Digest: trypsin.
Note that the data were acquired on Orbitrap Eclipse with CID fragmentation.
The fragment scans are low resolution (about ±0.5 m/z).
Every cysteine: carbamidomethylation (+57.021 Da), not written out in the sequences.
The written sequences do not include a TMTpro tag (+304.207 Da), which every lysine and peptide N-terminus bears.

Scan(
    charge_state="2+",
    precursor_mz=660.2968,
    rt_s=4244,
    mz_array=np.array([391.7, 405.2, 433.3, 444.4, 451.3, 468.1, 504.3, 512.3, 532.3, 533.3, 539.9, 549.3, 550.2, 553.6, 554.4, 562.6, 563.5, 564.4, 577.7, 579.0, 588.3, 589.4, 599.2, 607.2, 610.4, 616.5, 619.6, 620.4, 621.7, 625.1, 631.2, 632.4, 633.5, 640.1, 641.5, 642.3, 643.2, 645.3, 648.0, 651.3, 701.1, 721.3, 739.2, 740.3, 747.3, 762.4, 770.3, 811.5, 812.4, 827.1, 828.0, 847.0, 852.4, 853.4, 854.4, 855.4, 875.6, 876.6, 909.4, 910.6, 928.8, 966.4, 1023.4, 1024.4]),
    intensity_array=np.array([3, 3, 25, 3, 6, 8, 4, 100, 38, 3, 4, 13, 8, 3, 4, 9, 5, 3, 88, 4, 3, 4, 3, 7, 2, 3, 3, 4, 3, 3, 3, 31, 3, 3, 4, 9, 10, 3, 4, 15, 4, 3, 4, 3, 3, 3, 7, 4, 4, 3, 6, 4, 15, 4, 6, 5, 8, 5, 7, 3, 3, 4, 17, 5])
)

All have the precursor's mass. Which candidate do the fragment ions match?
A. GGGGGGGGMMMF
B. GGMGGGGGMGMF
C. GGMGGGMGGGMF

C fits best.

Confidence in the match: 0.99
Annotated peaks: y5 (468.1) | b3-H2O (532.3) | b3-H2O isotope (533.3) | b4-H2O (589.4) | y6 (599.2) | precursor-H2O 2+ (651.3) | b6 (721.3) | y9 (770.3) | b7 (852.4) | b7 isotope (853.4) | b8 (909.4) | b8 isotope (910.6) | b9 (966.4) | b10 (1023.4) | b10 isotope (1024.4)